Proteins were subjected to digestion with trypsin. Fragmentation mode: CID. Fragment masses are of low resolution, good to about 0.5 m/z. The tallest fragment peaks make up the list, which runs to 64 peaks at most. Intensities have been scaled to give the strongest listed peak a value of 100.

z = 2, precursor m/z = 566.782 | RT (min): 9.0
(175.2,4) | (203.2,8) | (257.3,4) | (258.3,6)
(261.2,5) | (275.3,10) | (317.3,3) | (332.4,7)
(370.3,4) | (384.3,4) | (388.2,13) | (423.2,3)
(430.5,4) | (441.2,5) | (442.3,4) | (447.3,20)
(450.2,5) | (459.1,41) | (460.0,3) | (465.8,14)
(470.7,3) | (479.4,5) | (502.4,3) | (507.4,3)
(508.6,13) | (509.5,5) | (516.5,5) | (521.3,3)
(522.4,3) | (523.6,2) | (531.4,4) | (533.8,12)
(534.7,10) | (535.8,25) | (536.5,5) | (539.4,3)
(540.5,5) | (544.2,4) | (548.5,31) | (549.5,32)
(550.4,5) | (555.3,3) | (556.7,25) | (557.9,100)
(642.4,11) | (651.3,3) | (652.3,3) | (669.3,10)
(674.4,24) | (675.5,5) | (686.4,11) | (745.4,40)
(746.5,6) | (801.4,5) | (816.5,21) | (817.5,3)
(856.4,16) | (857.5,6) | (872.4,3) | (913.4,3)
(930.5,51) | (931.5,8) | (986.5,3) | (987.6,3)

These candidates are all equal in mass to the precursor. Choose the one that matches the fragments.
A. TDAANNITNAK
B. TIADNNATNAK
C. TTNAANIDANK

C, which is TTNAANIDANK. Counting the matched b and y ions gives 7 for A, 5 for B and 17 for C.

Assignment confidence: 99%
Assigned peaks: a2 (175.2) | b2 (203.2) | y2 (261.2) | b3 (317.3) | y3 (332.4) | b4-18 (370.3) | b4 (388.2) | b5-18 (441.2) | y4 (447.3) | b5 (459.1) | b5+i (460.0) | y9^2 (465.8) | b6-18 (555.3) | precursor-18^2 (557.9) | b7-17 (669.3) | y6 (674.4) | y6+i (675.5) | b7 (686.4) | y7 (745.4) | y7+i (746.5) | b8 (801.4) | y8 (816.5) | y8+i (817.5) | b9 (872.4) | y9 (930.5) | y9+i (931.5) | b10 (986.5)